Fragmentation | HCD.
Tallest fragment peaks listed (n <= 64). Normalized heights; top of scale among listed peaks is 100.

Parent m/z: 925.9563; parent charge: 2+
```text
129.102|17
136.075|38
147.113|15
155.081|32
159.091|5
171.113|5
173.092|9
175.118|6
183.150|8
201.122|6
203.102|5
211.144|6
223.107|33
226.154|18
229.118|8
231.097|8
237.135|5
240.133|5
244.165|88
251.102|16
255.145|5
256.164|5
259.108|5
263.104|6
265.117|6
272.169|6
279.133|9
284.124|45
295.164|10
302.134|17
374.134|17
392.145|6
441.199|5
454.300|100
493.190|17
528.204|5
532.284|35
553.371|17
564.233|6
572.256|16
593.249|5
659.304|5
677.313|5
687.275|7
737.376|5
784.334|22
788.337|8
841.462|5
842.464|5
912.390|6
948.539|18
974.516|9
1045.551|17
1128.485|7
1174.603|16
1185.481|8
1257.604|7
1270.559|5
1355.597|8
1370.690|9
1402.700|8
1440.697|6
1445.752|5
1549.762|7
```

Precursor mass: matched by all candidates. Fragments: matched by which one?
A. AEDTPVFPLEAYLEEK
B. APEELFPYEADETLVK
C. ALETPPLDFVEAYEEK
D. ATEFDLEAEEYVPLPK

It's D: ATEFDLEAEEYVPLPK.

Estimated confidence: 0.99
Peak annotations:
* 147.11 = y1+
* 244.17 = y2+
* 454.30 = y4+
* 553.37 = y5+
* 974.52 = y8+
* 1045.55 = y9+
* 1174.60 = y10+
* 1402.70 = y12+
* 1549.76 = y13+
* 173.09 = b2+
* 302.13 = b3+
* 564.23 = b5+
* 677.31 = b6+
* 129.10 = y1-H2O+
* 226.15 = y2-H2O+
* 155.08 = b2-H2O+
* 284.12 = b3-H2O+
* 659.30 = b6-H2O+
* 788.34 = b7-H2O+
* 183.15 = internal PL-CO
* 201.12 = internal DL-CO
* 203.10 = internal TE-CO
* 211.14 = internal PL
* 229.12 = internal DL
* 231.10 = internal TE
* 263.10 = internal FD
* 374.13 = internal EFD-H2O
* 392.15 = internal EFD
* 493.19 = internal TEFD
* 136.08 = Y immonium